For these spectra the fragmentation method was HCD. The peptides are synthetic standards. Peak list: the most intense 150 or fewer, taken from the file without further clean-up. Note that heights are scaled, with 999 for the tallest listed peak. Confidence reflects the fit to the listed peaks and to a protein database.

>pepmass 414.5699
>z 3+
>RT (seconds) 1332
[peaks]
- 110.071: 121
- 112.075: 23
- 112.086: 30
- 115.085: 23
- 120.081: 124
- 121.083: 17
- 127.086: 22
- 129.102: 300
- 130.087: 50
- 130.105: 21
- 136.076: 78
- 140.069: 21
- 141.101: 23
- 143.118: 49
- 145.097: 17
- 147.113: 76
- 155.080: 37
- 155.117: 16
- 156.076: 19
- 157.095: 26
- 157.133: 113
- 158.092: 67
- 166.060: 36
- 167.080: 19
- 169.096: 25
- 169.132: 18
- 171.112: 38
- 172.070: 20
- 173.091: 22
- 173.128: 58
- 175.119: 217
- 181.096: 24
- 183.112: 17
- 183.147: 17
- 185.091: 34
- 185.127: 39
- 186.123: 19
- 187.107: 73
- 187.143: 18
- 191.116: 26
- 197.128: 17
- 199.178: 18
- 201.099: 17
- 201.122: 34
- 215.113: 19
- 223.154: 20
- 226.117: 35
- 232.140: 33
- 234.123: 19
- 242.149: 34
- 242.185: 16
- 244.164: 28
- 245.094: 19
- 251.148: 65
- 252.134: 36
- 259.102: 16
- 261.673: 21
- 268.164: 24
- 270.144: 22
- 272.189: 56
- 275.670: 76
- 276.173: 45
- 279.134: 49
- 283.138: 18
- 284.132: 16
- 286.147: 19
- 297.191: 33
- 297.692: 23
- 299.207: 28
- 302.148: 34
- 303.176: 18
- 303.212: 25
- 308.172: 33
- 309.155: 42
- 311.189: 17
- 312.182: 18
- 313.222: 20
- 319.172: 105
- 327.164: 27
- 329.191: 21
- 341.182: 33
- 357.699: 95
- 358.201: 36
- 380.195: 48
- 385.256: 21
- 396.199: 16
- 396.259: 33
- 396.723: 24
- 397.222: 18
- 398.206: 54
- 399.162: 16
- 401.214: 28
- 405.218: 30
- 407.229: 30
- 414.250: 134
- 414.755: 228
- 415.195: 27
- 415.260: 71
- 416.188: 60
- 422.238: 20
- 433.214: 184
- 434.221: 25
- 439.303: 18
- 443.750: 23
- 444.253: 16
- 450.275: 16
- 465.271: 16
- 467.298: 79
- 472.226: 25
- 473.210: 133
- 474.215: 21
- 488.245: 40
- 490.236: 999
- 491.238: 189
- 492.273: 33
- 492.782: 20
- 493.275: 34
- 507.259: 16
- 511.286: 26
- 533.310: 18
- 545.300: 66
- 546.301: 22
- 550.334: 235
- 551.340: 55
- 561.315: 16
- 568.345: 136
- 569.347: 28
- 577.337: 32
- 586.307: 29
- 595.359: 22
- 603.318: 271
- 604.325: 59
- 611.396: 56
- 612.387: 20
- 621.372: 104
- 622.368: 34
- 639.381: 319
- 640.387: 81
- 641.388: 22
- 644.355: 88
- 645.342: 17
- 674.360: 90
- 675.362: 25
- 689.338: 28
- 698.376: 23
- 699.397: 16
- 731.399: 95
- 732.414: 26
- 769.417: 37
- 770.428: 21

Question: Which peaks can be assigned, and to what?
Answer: y1 +R (175.119), y2 +G (232.140), y3 +S (319.172), y4 +N (433.214), y5 +G (490.236), y6 +L (603.318), y7 +A (674.360), b2 +KL (242.185), b3 +G (299.207), b4 +P (396.259), b5 +A (467.298), b6 +T (568.345), b7 +A (639.381), y1-NH3 (158.092), y2-NH3 (215.113), y3-NH3 (302.148), y4-NH3 (416.188), y5-H2O (472.226), y5-NH3 (473.210), b3-H2O(2+) (141.101), b6-H2O (550.334), b6-H2O(2+) (275.670), b7-H2O (621.372), b7-H2O(2+) (311.189), a5 (439.303), internal GP-CO (127.086), internal LG-CO (143.118), internal AT-CO (145.097), internal GP (155.080), internal AL-CO (157.133), internal PA (169.096), internal LG (171.112), internal GN (172.070), internal AT (173.091), internal AL (185.127), internal GPA (226.117), internal ALG (242.149), internal PAT-H2O (252.134), internal GNS (259.102), internal LGP (268.164), internal PAT (270.144), internal GPAT (327.164), internal PATA (341.182), internal PATALG (511.286), Imm-R-NH3 (112.086), b6-H2O(2+) M+1 (276.173), y4 M+1 (434.221), y5-NH3 M+1 (474.215), y5 M+1 (491.238), b6-H2O M+1 (551.340), b6 M+1 (569.347), y6 M+1 (604.325), b7 M+1 (640.387), b7 M+2 (641.388), y7 M+1 (675.362)

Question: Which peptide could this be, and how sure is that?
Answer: KLGPATALGNSGR - high

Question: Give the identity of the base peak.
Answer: Peak m/z 490.236 -> y5: the last 5 residues (GNSGR), charge 1+.

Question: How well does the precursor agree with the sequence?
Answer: With a calculated m/z of 414.5702, the error comes to -0.7 ppm.

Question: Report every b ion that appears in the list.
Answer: b2, b3, b4, b5, b6 and b7.

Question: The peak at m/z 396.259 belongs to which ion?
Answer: The signal at m/z 396.259 is annotated b4: the first 4 residues (KLGP), charge 1+.